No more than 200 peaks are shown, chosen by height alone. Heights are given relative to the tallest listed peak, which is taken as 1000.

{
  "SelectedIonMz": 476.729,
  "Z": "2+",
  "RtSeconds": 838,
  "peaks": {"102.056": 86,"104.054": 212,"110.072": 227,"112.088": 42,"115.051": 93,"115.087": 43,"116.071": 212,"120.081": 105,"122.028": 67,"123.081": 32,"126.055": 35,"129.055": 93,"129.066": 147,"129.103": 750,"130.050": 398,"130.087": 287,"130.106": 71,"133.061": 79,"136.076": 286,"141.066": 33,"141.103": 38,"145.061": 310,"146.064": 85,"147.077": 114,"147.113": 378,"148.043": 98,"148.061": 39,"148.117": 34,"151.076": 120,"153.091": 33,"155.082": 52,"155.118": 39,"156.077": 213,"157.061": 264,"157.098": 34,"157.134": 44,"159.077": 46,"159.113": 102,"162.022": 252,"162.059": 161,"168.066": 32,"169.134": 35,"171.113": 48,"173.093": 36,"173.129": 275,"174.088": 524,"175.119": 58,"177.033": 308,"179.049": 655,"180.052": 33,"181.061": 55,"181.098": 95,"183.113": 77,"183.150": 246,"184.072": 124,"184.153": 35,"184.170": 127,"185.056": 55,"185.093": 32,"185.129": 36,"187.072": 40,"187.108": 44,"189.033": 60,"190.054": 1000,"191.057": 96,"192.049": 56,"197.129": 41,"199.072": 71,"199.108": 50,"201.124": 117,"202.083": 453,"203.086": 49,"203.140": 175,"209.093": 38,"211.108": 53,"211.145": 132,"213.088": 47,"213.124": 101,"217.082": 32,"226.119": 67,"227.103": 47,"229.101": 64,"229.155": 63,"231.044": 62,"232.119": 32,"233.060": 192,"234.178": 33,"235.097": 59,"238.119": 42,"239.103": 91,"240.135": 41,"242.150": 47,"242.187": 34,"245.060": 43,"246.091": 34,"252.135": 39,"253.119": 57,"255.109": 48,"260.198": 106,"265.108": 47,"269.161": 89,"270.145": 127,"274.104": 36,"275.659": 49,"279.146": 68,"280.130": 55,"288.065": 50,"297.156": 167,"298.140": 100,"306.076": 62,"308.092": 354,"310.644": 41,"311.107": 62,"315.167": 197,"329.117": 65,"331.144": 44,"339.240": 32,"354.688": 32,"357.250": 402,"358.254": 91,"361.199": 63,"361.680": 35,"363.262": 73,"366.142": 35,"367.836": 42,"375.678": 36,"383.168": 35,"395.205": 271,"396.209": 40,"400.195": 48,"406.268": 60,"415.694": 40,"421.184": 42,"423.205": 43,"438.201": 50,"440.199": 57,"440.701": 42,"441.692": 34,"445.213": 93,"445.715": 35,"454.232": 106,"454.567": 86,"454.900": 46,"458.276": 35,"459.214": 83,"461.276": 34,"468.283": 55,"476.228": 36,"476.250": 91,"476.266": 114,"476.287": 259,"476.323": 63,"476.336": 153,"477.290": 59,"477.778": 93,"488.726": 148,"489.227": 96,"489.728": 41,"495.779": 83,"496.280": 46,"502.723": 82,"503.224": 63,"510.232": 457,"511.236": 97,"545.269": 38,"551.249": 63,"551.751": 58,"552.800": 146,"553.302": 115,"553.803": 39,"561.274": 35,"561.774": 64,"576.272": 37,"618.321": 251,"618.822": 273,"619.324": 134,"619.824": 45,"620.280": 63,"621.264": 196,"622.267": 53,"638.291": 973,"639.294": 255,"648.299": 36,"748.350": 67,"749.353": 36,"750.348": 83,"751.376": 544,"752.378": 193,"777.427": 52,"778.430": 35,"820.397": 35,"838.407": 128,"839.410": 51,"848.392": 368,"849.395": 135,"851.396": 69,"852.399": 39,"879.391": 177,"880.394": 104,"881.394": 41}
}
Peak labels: 112.09: immonium R-NH3 | 136.08: immonium Y | 174.09: a2 | 184.07: b2-H2O | 185.06: b2-NH3 | 202.08: b2 | 203.09: b2 isotope | 239.10: y2 | 297.16: b3-H2O | 298.14: b3-NH3 | 310.64: y5-H2O++ | 315.17: b3 | 395.21: y3 | 396.21: y3 isotope | 400.20: QDR internal | 510.23: y4 | 511.24: y4 isotope | 620.28: y5-H2O | 621.26: y5-NH3 | 622.27: y5-NH3 isotope | 638.29: y5 | 639.29: y5 isotope | 751.38: y6 | 752.38: y6 isotope | 820.40: y7-H2O | 838.41: y7 | 839.41: y7 isotope
Matches:
  NSLQDRYG | high
Mods: none | Molecular formula: C39H61N13O15 | Intensity explained: 24% | Cleavages seen: 6 of 7 | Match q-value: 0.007 | Organism: Mus musculus | Observed mass: 951.443 Da

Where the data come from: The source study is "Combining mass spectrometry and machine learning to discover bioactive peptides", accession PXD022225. Sampled organism(s): Mus musculus. The sample: material: liver; strain: C57BL/KS; genotype: Lepr db/+; health: lean control; time: age 15 weeks. Digestion: none; peptides measured without protease treatment. MS2 fragmentation method: HCD.